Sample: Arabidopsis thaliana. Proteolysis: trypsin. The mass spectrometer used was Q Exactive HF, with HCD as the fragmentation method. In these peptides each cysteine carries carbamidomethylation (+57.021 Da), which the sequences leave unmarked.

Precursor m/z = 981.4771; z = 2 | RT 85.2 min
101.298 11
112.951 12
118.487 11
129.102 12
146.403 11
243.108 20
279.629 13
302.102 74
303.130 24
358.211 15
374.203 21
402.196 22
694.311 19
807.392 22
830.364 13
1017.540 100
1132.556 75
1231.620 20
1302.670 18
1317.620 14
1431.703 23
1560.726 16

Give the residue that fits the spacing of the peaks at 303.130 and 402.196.
The match is valine (V): gap 99.066, residue mass 99.068.

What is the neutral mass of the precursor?
The m/z less the proton mass (1.00728), all multiplied by 2, is 1960.940 Da.

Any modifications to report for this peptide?
Negative.

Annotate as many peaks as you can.
694.311 is y6; 807.392 is y7 +L; 1017.540 is y9 +PI; 1132.556 is y10 +D; 1231.620 is y11 +V; 1302.670 is y12 +A; 1431.703 is y13 +E; 1560.726 is y14 +E; 303.130 is b3 +TSN; 402.196 is b4 +V; 129.102 is y1-H2O; 374.203 is a4

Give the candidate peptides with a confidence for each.
TSNVEEAVDPILGDNFNK
Probability correct: 0.99

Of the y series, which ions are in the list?
y6, y7, y9, y10, y11, y12, y13 and y14.

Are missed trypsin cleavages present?
None.

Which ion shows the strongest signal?
Peak m/z 1017.540 -> y9: the last 9 residues (PILGDNFNK), charge 1+.